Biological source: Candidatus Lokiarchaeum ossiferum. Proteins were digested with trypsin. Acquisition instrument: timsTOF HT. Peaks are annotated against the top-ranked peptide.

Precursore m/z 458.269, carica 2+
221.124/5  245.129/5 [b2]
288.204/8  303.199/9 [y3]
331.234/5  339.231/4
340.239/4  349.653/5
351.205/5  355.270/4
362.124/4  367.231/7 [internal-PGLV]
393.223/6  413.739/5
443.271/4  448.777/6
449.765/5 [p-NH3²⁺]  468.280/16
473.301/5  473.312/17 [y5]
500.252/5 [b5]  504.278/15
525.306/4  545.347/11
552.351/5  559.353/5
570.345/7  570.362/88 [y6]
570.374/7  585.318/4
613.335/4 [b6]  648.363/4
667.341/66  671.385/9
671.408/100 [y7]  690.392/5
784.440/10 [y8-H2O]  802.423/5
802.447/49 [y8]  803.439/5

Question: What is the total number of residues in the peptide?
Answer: Residues: 9.

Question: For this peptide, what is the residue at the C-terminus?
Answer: It is lysine (K).

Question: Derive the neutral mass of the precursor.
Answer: That works out to 914.523 Da: (m/z − 1.00728) × 2.

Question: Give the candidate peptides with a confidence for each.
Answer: IMTPGLVGK - secure, 99%

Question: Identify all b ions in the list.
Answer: b2, b5 and b6.